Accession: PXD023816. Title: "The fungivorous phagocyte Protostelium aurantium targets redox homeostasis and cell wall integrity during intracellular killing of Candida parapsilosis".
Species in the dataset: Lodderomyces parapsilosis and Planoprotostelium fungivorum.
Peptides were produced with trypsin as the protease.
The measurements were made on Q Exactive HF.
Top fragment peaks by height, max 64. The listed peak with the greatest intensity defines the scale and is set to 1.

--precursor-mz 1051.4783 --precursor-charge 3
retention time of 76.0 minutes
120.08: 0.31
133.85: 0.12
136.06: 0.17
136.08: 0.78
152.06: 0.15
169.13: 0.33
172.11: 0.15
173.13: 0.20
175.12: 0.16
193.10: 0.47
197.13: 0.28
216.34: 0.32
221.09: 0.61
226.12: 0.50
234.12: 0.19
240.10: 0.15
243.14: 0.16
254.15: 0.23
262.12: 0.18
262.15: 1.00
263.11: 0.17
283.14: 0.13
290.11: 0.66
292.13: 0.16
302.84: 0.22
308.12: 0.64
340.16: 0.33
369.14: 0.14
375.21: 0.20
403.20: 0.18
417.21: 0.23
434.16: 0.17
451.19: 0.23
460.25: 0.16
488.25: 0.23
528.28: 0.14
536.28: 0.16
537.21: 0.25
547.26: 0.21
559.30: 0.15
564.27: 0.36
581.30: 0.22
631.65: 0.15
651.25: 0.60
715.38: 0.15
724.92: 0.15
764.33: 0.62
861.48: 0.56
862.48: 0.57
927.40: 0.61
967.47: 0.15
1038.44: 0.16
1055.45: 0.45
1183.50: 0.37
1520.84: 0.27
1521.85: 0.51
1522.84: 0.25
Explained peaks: {"y2": 262.15, "immonium Y": 136.08, "b3-H2O": 290.11, "b3": 308.12, "y6": 764.33, "y7": 927.40, "b2": 221.09, "y5": 651.25, "a2": 193.10, "y8": 1055.45, "y9": 1183.50, "PV-CO internal": 169.13, "immonium F": 120.08, "PV internal": 197.13, "y4": 537.21, "PVGYA internal": 488.25, "PVG internal": 254.15, "PVGY internal": 417.21, "b4-H2O": 403.20, "y8-NH3": 1038.44, "y1": 175.12, "QY internal": 292.13}
Best match: GYSIPVGYAATDVDANFDLQQYLNC(cam)DSR
Est. probability: 90%
PTMs: carbamidomethylation on C25
Calculated mass: 3151.4193 Da
Error: -2.0 ppm
Explained intensity: 54%
Bonds covered: 10 of 27
Organism: Planoprotostelium fungivorum
Neutral mass: 3151.413 Da